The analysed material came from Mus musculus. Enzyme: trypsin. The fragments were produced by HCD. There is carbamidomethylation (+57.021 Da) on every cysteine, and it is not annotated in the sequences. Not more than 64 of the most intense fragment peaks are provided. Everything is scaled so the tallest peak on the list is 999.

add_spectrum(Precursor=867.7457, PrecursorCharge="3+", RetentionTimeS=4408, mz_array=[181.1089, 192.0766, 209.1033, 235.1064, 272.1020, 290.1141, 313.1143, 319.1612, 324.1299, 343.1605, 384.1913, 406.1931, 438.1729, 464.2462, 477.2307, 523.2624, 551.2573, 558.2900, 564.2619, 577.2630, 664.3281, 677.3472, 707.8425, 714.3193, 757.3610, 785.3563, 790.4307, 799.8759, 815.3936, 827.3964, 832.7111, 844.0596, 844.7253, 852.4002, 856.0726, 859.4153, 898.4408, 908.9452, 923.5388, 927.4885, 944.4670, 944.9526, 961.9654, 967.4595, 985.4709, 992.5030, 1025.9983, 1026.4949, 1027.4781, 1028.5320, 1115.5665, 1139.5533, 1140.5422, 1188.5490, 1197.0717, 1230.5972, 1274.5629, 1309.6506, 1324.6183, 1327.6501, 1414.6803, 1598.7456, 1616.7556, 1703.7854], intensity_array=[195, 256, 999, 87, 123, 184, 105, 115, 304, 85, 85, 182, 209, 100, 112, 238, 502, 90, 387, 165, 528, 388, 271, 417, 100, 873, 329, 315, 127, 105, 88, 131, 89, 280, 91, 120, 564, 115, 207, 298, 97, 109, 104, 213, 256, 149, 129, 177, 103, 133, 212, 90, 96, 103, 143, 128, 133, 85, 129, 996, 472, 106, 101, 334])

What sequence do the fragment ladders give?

Given a precursor m/z of 867.7457 and a charge of 3+, the neutral mass equals 2600.215 Da.

y ladder (C-terminus first), start = water + proton (19.018):
y? 319.1612: +300.1434 = an unresolved gap
y? 406.1931: +87.0319 = S
y? 477.2307: +71.0376 = A
y? 564.2619: +87.0312 = S
y? 677.3472: +113.0853 = L/I
y? 790.4307: +113.0835 = L/I
y? 927.4885: +137.0578 = H
y? 1028.5320: +101.0435 = T
y? 1115.5665: +87.0345 = S
y? 1230.5972: +115.0307 = D
y? 1327.6501: +97.0529 = P
y? 1414.6803: +87.0302 = S
y? 1616.7556: +202.0753 = a gap consistent with A + M, or D + S
y? 1703.7854: +87.0298 = S
Difference between MH+ and the last y ion: 897.44 = an unresolved gap

Series: b; read from: N-terminus; start: a proton (1.007):
b2 209.1033: +208.0960 = a gap consistent with A + H
b3 324.1299: +115.0266 = D
b? 438.1729: +114.0430 = perhaps N, or G + G
b? 551.2573: +113.0844 = L/I
b? 714.3193: +163.0620 = Y
b? 785.3563: +71.0370 = A
b? 898.4408: +113.0845 = L/I
b? 985.4709: +87.0301 = S

These singly charged ions give only part of the sequence: [gap 208.0960]D[gap 114.0430]LYALS[gap 202.0753]SPDSTHLLSAS[gap 300.1434]. L is written for L/I.

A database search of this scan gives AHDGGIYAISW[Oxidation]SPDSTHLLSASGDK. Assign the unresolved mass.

208.0960 Da is AH, whose residues add up to 208.096.
114.0430 Da is GG, whose residues add up to 114.043.
202.0753 Da is W[Oxidation], whose residues add up to 202.074.
300.1434 Da is GDK, whose residues add up to 300.143.
Its calculated mass is 2600.214 Da, and the precursor gives 2600.215.

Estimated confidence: fairly confident
Peak labels: 181.1089 (a(2)); 209.1033 (b(2)); 235.1064 (internal YA); 272.1020 (internal SW[Oxidation]-18); 290.1141 (internal SW[Oxidation]); 319.1612 (y(3)); 324.1299 (b(3)); 343.1605 (internal DGGI); 406.1931 (y(4)); 438.1729 (b(5)); 464.2462 (y(9)^2); 477.2307 (y(5)); 523.2624 (a(6)); 551.2573 (b(6)); 558.2900 (y(11)^2); 564.2619 (y(6)); 664.3281 (y(13)^2); 677.3472 (y(7)); 707.8425 (y(14)^2); 714.3193 (b(7)); 757.3610 (a(8)); 785.3563 (b(8)); 790.4307 (y(8)); 799.8759 (y(15)-18^2); 852.4002 (y(16)^2); 898.4408 (b(9)); 908.9452 (y(17)^2); 927.4885 (y(9)); 967.4595 (b(10)-18); 985.4709 (b(10)); 1025.9983 (y(19)^2); 1026.4949 (y(19)^2 M+1); 1028.5320 (y(10)); 1115.5665 (y(11)); 1139.5533 (y(22)^2); 1188.5490 (y(23)-17^2); 1197.0717 (y(23)^2); 1230.5972 (y(12)); 1327.6501 (y(13)); 1414.6803 (y(14)); 1598.7456 (y(15)-18); 1616.7556 (y(15)); 1703.7854 (y(16))